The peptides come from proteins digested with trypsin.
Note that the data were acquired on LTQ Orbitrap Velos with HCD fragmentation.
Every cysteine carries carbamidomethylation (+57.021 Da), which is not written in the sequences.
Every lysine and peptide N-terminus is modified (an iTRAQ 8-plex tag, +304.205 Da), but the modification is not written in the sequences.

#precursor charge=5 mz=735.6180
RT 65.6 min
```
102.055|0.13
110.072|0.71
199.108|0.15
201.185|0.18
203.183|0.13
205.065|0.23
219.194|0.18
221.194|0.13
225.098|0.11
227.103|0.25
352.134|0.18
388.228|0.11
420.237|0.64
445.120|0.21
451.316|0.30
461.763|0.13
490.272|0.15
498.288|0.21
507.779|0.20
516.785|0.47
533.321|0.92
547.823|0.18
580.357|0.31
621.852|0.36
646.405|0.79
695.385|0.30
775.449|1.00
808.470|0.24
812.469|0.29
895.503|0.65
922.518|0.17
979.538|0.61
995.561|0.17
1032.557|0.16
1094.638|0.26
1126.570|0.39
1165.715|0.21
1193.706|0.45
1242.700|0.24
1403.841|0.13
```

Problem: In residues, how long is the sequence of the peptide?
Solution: 27 amino acid residues.

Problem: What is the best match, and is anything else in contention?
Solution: DLIEFGM(ox)IPEFVGRLPVVVPLHSLDEK
Probability correct: 99%
Competing matches: none

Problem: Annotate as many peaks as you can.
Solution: Imm-E at 102.055 | Imm-H at 110.072 | int PE-CO at 199.108 | int GM(ox) at 205.065 | int HS at 225.098 | int PE at 227.103 | int FGM(ox) at 352.134 | b1 at 420.237 | y1 at 451.316 | y6-H2O++ at 507.779 | y6++ at 516.785 | b2 at 533.321 | y2 at 580.357 | y8++ at 621.852 | b3 at 646.405 | y3 at 695.385 | b4 at 775.449 | y4 at 808.470 | y19+++ at 812.469 | y5 at 895.503 | b5 at 922.518 | b6 at 979.538 | y6 at 1032.557 | b7 at 1126.570 | y8 at 1242.700

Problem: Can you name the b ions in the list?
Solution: b1, b2, b3, b4, b5, b6 and b7.